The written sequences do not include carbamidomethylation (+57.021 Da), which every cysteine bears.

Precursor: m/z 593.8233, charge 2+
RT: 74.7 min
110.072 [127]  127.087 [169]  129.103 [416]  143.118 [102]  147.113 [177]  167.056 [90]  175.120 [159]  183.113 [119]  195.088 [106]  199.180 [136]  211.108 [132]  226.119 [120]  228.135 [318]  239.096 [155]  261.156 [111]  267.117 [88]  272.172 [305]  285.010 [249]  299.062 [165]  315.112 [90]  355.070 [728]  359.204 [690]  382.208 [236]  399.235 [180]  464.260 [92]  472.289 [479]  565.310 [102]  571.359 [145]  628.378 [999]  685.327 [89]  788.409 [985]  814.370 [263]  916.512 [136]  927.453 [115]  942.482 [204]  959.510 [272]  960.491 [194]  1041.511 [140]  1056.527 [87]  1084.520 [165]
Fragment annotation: y1 175.12, b2-NH3 211.11, b2 228.14, y2 272.17, y3 359.20, b3-NH3 382.21, b3 399.24, y4 472.29, y5 571.36, y6 628.38, y7 788.41, y8-NH3 942.48, y8 959.51, y9-NH3 1056.53
Best hit: LNK[Carbamyl]CGVISPR 0.95
Modified residues: carbamylation on K3
Molecular formula: C49H87N17O15S
Calculated monoisotopic mass: 1185.6288 Da
Precursor error: +2.7 ppm
Matched intensity: 54%
Protein match: Small ribosomal subunit protein uS8 (RPS15A, P62244)
Location: 69-78
Taxon: Homo sapiens
Residues the ladder does not order: L1-N2

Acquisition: The sample is from Homo sapiens. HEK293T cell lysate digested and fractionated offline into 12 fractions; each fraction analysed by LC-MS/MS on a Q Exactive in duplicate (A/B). Experimental condition: strain: HEK293T; material: cells; method: Q Exactive, data-dependent MS/MS. The enzyme used for digestion was trypsin. These are HCD spectra.